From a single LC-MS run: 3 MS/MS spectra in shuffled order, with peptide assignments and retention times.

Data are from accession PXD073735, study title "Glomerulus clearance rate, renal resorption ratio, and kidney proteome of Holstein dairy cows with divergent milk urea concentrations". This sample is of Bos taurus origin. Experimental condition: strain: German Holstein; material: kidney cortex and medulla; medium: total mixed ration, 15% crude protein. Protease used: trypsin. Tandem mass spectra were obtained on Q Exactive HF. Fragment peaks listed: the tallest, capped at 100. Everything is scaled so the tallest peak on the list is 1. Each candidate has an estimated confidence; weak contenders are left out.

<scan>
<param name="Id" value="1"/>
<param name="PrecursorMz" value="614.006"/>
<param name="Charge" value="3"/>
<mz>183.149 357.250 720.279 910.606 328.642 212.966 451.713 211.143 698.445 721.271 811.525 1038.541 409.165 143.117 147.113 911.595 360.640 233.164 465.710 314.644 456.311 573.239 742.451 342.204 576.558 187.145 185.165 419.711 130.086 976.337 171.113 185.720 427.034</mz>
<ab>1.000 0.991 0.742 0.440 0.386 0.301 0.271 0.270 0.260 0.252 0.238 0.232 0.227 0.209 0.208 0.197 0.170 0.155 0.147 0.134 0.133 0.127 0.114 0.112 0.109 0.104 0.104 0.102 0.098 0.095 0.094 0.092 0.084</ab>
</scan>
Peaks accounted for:
147.113: y1 +K
357.250: y3 +PL
456.311: y4 +V
698.445: y6 +EL
811.525: y7 +L
910.606: y8 +V
573.239: b5
720.279: b6 +M(+15.99)
360.640: b6++
409.165: b7++ +P
465.710: b8++ +I
130.086: y1-NH3
183.149: PI-CO internal
211.143: PI internal
342.204: VLE internal
Proposed peptides:
  SNHSFM(+15.99)PIVLELVPLK (prob. 99%)
Eluted at 71.9 min

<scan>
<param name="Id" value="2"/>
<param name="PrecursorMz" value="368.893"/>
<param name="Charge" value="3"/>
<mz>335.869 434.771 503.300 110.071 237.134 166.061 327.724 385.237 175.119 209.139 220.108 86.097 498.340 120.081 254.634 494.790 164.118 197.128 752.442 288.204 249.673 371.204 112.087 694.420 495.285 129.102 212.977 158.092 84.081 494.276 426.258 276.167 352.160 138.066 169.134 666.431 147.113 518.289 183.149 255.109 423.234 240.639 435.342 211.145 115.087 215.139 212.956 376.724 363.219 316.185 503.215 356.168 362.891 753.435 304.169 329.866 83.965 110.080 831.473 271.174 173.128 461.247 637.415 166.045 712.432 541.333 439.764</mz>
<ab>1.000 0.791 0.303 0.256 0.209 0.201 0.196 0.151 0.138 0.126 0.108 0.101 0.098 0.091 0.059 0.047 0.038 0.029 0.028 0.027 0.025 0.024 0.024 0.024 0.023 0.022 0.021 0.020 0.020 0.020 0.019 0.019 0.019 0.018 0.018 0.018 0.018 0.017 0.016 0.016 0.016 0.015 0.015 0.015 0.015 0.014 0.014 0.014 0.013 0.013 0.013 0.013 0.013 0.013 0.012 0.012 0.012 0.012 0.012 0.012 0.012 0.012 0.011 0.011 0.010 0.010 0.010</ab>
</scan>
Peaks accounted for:
175.119: y1 +R
288.204: y2 +L
498.340: y4 +PI
249.673: y4++
327.724: y5++ +R
385.237: y6++ +D
434.771: y7++ +V
503.300: y8++ +H
335.869: y8+++
237.134: b2 +VH
304.169: b5++ +VDR
158.092: y1-NH3
271.174: y2-NH3
637.415: y5-NH3
752.442: y6-NH3
376.724: y6-NH3++
426.258: y7-NH3++
494.790: y8-NH3++
209.139: a2
362.891: precursor-H2O+++
363.219: precursor-NH3+++
183.149: PI-CO internal
211.145: PI internal
352.160: HVD internal
371.204: VDR internal
86.097: immonium L/I
110.071: immonium H
112.087: immonium R-NH3
Proposed peptides:
  VHVDRPILR (prob. 99%)
Eluted at 29.9 min

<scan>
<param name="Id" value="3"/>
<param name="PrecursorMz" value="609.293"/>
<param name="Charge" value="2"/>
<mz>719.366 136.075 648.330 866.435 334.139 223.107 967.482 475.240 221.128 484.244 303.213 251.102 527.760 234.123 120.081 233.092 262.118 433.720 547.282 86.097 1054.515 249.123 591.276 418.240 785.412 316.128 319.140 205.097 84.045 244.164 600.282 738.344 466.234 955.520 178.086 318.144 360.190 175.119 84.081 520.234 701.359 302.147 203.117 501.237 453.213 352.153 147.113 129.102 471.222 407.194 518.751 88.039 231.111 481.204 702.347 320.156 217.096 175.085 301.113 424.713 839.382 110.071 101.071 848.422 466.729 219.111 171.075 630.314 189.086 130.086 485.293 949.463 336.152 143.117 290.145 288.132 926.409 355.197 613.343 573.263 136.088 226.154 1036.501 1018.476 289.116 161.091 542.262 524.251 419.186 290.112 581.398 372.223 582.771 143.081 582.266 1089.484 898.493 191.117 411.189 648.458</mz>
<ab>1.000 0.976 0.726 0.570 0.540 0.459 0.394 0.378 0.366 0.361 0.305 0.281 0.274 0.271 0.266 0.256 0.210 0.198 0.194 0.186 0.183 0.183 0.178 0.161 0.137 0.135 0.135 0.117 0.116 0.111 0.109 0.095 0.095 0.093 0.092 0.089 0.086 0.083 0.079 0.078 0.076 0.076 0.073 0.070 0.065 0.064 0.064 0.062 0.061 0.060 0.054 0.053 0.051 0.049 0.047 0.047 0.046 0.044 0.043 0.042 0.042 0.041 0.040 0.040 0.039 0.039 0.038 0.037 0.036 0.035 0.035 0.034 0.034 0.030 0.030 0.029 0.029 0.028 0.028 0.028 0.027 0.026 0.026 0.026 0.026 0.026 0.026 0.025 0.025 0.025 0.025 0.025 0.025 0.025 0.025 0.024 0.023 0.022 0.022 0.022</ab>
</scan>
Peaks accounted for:
147.113: y1 +K
303.213: y2 +R
418.240: y3 +D
547.282: y4 +E
648.330: y5 +T
719.366: y6 +A
360.190: y6++
866.435: y7 +F
433.720: y7++
967.482: y8 +T
484.244: y8++
1054.515: y9 +S
527.760: y9++
251.102: b2 +YS
352.153: b3 +T
129.102: y1-H2O
130.086: y1-NH3
630.314: y5-H2O
701.359: y6-H2O
702.347: y6-NH3
848.422: y7-H2O
424.713: y7-H2O++
949.463: y8-H2O
475.240: y8-H2O++
1036.501: y9-H2O
518.751: y9-H2O++
233.092: b2-H2O
334.139: b3-H2O
481.204: b4-H2O
223.107: a2
600.282: precursor-H2O++
161.091: ST-CO internal
171.075: ST-H2O internal
189.086: ST internal
191.117: FA-CO internal
219.111: FA internal
221.128: TF-CO internal
231.111: TF-H2O internal
249.123: TF internal
318.144: STF-H2O internal
336.152: STF internal
407.194: STFA internal
84.045: immonium E-H2O
84.081: immonium K-NH3
88.039: immonium D
120.081: immonium F
136.075: immonium Y
Proposed peptides:
  YSTFATEDRK (prob. 99%)
Eluted at 43.6 min